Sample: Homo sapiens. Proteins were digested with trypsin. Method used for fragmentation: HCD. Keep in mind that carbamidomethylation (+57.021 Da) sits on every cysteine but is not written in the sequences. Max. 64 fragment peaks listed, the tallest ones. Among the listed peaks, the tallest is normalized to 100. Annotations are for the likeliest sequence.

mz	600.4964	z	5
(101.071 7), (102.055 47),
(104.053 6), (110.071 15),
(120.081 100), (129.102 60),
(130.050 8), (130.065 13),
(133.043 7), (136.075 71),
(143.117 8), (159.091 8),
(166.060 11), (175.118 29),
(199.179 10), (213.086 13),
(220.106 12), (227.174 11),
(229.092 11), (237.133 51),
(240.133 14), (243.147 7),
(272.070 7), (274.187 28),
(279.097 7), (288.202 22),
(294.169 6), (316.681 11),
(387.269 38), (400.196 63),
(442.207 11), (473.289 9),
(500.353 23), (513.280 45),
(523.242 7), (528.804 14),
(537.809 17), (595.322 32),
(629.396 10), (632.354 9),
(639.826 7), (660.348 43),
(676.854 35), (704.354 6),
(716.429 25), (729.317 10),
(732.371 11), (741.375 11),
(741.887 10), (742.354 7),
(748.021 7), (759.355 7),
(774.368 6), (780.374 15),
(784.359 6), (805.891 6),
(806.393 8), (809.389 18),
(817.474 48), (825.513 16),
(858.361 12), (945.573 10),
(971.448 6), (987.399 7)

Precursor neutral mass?
A neutral mass of 2997.446 Da follows from (m/z − 1.00728) × 5.

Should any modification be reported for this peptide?
No, none to report.

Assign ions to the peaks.
F immonium: 120.081
Y immonium: 136.075
b3: 400.196
b2: 237.133
y7: 817.474
E immonium: 102.055
b4: 513.280
b5: 660.348
y3: 387.269
y11^2+: 676.854
y10^2+: 595.322
y1: 175.118
y2: 274.187
y6: 716.429
y4: 500.353
y9^2+: 537.809
y20^3+: 780.374
H immonium: 110.071
y9-H2O^2+: 528.804
internal PD: 213.086
y12-H2O^2+: 732.371
internal LL: 227.174
y12^2+: 741.375
y5: 629.396
internal LL-CO: 199.179
y8: 945.573
y8^2+: 473.289
a5: 632.354
y13^2+ isotope: 806.393
b13^2+: 759.355
internal YD: 279.097
y19^3+: 748.021
M immonium: 104.053
y13^2+: 805.891
y16^2+: 971.448

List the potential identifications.
VHYLFPDGKEMAEEYDEKTSELLVR
Posterior probability: 0.99